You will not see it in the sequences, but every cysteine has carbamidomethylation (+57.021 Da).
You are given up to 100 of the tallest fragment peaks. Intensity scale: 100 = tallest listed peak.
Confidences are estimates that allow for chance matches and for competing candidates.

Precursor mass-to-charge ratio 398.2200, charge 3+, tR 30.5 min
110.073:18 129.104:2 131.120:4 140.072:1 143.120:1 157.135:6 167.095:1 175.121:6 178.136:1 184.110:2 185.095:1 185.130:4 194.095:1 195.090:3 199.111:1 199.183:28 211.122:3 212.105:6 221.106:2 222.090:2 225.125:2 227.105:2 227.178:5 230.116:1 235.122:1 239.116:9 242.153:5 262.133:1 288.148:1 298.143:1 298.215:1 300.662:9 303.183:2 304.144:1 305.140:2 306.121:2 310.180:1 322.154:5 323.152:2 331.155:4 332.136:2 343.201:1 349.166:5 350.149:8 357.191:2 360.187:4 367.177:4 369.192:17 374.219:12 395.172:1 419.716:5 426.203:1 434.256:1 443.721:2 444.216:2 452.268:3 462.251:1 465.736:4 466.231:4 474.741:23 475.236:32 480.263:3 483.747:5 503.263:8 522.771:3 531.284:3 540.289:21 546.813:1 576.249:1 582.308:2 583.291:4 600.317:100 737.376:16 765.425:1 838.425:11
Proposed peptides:
* LLQTHPEAQR - 99%
Elemental formula: C51H85N17O16 | Theoretical neutral mass: 1191.6360 Da | Bond coverage: 9 of 9 | Organism: Homo sapiens | Observed mass: 1191.638 Da
Annotation: H immonium at 110.07, y1 at 175.12, int. PE-CO at 199.11, a2 at 199.18, int. TH-CO at 211.12, int. QT-H2O at 212.11, int. TH-H2O at 221.11, int. PE at 227.11, b2 at 227.18, int. QT at 230.12, int. HP at 235.12, int. TH at 239.12, int. LQ at 242.15, int. PEA at 298.14, y5++ at 300.66, y2 at 303.18, int. LQT at 343.20, int. QTH-H2O at 349.17, y3-NH3 at 357.19, y6-H2O++ at 360.19, int. QTH at 367.18, y6++ at 369.19, y3 at 374.22, y7++ at 419.72, int. PEAQ at 426.20, y8-H2O++ at 474.74, y8-NH3++ at 475.24, int. LQTH at 480.26, y8++ at 483.75, y4 at 503.26, y9-H2O++ at 531.28, y9++ at 540.29, y5-H2O at 582.31, y5-NH3 at 583.29, y5 at 600.32, y6 at 737.38, y7 at 838.43

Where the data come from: Sample from Homo sapiens. Frag. method: HCD.